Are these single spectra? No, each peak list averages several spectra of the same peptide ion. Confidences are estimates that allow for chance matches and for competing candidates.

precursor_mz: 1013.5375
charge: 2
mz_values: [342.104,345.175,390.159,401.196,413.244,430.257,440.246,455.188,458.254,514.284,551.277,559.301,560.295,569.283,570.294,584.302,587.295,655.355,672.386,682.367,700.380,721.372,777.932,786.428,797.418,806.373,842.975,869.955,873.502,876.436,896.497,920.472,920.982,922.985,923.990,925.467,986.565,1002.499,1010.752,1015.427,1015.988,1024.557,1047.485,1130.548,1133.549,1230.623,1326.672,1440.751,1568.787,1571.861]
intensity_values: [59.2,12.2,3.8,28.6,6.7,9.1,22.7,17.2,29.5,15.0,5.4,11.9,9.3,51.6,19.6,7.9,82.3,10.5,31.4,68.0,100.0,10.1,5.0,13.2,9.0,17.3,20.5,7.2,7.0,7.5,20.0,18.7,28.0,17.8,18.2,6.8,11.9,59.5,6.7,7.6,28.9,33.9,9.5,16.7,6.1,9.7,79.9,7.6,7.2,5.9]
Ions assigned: 342.104: y2 +C[Carbamidomethyl]Y, 455.188: y3 +I, 806.373: y6 +HTL, 1002.499: y8 +PV, 1130.548: y9 +Q, 1326.672: y11 +PV, 1568.787: y13 +EL, 869.955: y15^2+ +GL, 920.472: y16^2+ +T, 345.175: b4, 458.254: b5 +L, 587.295: b6 +E, 700.380: b7 +L, 797.418: b8 +P, 896.497: b9 +V, 1024.557: b10 +Q, 1571.861: b15, 786.428: b15^2+, 842.975: b16^2+ +I, 922.985: b17^2+ +C[Carbamidomethyl], 440.246: b5-H2O, 569.283: b6-H2O, 682.367: b7-H2O, 1440.751: b14-H2O, 721.372: b14-NH3^2+, 777.932: b15-NH3^2+, 430.257: a5, 559.301: a6, 672.386: a7, 401.196: int. TGLE, 570.294: b6-H2O iso1, 920.982: y16^2+ iso1
Candidate: SVTGLELPVQPVHTLIC[Carbamidomethyl]Y
How sure: near certain, 99%
Modified residues: carbamidomethylation on C17; Calculated monoisotopic mass: 2025.0605 Da; Explained intensity: 84%; Backbone bonds with an ion: 13 of 17; Residues whose order the peaks leave open: S1-V2, P11-V12, H13-L15

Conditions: Taxonomy: Zea mays. Fragmentation method: CID.